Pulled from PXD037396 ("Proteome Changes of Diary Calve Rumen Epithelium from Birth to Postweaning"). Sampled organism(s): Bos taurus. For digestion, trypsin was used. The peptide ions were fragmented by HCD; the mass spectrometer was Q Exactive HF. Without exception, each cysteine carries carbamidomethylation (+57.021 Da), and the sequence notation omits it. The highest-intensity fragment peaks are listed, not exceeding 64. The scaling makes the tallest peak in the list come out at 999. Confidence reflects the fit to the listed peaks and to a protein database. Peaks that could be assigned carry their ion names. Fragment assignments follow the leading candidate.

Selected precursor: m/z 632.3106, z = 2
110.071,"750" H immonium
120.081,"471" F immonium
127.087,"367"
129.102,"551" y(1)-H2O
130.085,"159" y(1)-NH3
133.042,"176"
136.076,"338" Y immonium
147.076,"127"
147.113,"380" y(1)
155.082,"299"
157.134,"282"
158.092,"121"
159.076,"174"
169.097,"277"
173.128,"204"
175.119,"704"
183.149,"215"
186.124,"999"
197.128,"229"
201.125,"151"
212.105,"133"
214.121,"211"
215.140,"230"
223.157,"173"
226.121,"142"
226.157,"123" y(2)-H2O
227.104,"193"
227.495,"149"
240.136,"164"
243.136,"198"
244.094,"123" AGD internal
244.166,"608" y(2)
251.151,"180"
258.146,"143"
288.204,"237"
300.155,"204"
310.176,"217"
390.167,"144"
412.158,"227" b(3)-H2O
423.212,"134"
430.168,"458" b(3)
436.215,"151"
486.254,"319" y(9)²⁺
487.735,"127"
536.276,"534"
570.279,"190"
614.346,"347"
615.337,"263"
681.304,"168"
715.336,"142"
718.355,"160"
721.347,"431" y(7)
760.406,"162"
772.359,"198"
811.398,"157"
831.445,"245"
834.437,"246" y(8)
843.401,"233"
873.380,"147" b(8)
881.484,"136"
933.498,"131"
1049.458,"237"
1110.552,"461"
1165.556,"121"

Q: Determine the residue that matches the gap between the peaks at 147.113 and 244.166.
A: It works out to 97.053, which fits proline (P) (residue mass 97.053).

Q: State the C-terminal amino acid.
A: Lysine, symbol K.

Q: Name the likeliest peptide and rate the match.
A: EYHISAGDFPK [90%]

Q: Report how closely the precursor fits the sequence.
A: Using the theoretical m/z of 632.3039, one obtains an error of +10.7 ppm.

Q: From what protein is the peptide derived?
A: EH domain containing 4 (EHD4, E1BJV0), residues 347 to 357.